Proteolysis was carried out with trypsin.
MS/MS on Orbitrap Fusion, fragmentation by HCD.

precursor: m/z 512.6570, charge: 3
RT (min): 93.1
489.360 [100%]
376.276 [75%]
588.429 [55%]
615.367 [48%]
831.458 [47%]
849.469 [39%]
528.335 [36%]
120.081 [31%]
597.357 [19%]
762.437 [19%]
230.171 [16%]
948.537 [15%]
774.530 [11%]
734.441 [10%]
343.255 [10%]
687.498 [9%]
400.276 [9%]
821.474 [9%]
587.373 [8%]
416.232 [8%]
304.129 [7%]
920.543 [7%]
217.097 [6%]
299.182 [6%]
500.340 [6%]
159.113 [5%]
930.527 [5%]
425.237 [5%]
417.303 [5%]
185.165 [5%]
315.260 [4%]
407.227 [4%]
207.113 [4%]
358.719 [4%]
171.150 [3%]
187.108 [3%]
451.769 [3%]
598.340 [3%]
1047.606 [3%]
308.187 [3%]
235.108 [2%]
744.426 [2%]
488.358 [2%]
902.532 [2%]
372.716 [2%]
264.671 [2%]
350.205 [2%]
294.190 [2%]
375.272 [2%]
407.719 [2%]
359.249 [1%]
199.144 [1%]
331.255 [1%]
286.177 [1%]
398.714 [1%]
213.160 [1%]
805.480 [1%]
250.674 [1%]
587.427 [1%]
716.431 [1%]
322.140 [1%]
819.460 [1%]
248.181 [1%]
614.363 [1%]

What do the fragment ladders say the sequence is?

Precursor m/z 512.6570, charge 3+, neutral mass 1534.949 Da.

y series | from C-terminus | start H2O + H+ (19.018):
y1 376.276: +357.258 = K(+229.16)
y2 489.360: +113.084 = L/I
y3 588.429: +99.069 = V
y4 687.498: +99.069 = V
y5 774.530: +87.032 = S
MH+ minus the last y ion: 761.43 = a gap that this step does not resolve

b series, read from the N-terminus, starting from a proton (1.007):
b1 343.255: +342.248 = L/I with the terminal +229.16
b2 400.276: +57.021 = G
b3 528.335: +128.059 = Q
b4 615.367: +87.032 = S
b5 762.437: +147.070 = F
b6 849.469: +87.032 = S
b7 948.537: +99.068 = V
b8 1047.606: +99.069 = V
Gap between the last b ion and the whole peptide (MH+, less water): 470.34 = a gap that fits K(+229.16) + L/I (order open)

The peptide matched here is (+229.16)-IGQSFSVVLK(+229.16); its mass is calculated as 1534.949 Da. These steps cannot tell L from I.

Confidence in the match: firm, 99%
Fragment matches:
m/z 120.08: Imm-F
m/z 159.11: SV-CO internal
m/z 171.15: VV-CO internal
m/z 185.17: VL-CO internal
m/z 187.11: SV internal
m/z 199.14: VV internal
m/z 207.11: SF-CO internal
m/z 213.16: VL internal
m/z 217.10: SF-H2O internal
m/z 230.17: whole tag
m/z 235.11: SF internal
m/z 286.18: SVV internal
m/z 304.13: SFS-H2O internal
m/z 315.26: a(1)
m/z 322.14: SFS internal
m/z 343.26: b(1)
m/z 359.25: y(1)-NH3
m/z 376.28: y(1)
m/z 400.28: b(2)
m/z 489.36: y(2)
m/z 500.34: a(3)
m/z 528.34: b(3)
m/z 587.37: a(4)
m/z 588.43: y(3)
m/z 597.36: y(9)(2+)
m/z 598.34: b(4)-NH3
m/z 615.37: b(4)
m/z 687.50: y(4)
m/z 734.44: a(5)
m/z 744.43: b(5)-H2O
m/z 762.44: b(5)
m/z 774.53: y(5)
m/z 821.47: a(6)
m/z 831.46: b(6)-H2O
m/z 849.47: b(6)
m/z 920.54: a(7)
m/z 930.53: b(7)-H2O
m/z 948.54: b(7)
m/z 1047.61: b(8)